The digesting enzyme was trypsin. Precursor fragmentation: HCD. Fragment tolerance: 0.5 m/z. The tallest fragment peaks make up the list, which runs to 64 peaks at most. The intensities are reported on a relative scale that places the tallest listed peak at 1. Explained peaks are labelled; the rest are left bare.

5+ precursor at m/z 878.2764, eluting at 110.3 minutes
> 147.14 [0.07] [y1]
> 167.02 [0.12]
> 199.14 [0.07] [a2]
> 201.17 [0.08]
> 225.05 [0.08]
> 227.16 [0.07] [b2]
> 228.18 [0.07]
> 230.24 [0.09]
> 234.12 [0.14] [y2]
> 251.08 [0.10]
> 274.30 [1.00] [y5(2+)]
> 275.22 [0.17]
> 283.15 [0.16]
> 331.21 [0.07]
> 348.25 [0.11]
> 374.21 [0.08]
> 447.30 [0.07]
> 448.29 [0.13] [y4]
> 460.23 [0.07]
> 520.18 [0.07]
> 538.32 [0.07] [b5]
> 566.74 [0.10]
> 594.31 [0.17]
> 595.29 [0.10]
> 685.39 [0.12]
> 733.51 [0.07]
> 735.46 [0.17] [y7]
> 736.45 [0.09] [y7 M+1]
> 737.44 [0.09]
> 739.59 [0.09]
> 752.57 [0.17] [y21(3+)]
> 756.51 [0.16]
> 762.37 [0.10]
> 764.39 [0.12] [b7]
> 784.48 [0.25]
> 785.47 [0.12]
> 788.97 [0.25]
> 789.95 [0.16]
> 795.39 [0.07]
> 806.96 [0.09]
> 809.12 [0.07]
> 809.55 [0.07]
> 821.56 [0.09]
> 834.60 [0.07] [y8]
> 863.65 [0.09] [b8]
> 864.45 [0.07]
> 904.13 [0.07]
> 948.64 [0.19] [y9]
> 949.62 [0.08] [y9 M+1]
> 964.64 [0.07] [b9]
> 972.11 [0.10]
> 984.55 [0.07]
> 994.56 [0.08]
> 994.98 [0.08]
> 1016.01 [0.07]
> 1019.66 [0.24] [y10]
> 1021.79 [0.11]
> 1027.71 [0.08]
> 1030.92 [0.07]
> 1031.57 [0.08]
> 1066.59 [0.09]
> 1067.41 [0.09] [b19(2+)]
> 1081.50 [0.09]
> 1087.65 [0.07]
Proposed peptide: LLSHSLLVTLAC(+57.02)HLPNDFTPAVH(+57.02)ASLDKFLANVSTVLTSK
Posterior probability: 40%
Not ruled out: LLSHSLLVTLAC(+57.02)H(+57.02)LPNDFTPAVHASLDKFLANVSTVLTSK (confidence 10%); LLSHSLLVTLAC(+57.02)HLPNDFTPAVHASLD(+57.02)KFLANVSTVLTSK (confidence 10%); LLSHSLLVTLAC(+57.02)HLPNDFTPAVHASLDK(+57.02)FLANVSTVLTSK (confidence 5%); none of these (confidence 35%)
The fragments leave the site open.
Observed mass: 4386.346 Da